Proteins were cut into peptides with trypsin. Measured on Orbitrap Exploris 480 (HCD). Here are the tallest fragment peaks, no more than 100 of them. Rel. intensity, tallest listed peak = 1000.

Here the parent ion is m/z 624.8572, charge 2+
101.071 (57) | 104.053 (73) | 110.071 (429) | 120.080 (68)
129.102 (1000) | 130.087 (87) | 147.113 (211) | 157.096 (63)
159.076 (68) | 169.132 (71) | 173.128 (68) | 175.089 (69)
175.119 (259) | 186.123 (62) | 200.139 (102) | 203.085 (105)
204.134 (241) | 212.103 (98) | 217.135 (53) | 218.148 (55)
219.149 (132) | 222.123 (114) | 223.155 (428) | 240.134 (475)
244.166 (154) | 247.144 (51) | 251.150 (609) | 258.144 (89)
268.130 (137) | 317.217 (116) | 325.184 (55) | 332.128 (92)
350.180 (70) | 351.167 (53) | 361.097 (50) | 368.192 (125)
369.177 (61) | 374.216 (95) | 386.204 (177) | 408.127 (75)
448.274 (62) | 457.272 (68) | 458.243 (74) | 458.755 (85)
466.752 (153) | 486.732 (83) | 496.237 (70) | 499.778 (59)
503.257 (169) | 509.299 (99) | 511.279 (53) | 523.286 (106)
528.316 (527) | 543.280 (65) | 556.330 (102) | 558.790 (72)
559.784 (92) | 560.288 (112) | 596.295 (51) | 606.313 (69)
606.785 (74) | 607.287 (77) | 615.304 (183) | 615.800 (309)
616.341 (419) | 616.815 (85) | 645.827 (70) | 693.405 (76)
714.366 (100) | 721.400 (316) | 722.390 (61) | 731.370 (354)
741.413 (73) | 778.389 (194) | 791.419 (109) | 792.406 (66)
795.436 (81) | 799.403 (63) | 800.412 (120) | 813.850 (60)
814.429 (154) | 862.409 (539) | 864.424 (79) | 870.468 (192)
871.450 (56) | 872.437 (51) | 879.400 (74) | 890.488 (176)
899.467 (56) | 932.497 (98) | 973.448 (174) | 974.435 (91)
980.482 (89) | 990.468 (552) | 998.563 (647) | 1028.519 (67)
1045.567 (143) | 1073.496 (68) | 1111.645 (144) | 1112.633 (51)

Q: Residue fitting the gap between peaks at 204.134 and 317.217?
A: The residue mass of leucine or isoleucine (L/I) is 113.084, which matches the gap of 113.083.

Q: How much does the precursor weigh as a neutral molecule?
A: First m/z − 1.00728, then × 2: 1247.700 Da.

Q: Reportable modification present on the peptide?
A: The answer is no.

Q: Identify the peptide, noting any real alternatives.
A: HLKENVPNIGK [secure]

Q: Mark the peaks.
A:
- 110.071: imm. H
- 129.102: y1-H2O
- 130.087: y1-NH3
- 147.113: y1
- 186.123: y2-H2O
- 204.134: y2
- 223.155: a2
- 251.150: b2
- 317.217: y3
- 325.184: int. PNI
- 458.243: b8-NH3++
- 466.752: b8++
- 499.778: y9++
- 523.286: b9++
- 528.316: y5
- 556.330: y10++
- 616.341: parent-NH3++
- 693.405: a6
- 721.400: b6
- 870.468: y8
- 932.497: b8
- 998.563: y9
- 1045.567: b9
- 1111.645: y10
Further peaks fit a co-eluting peptide: SAAKVEVDTTVK (2+), giving b2 159.076, y4 448.274, y7 791.419, b8 800.412, y8 890.488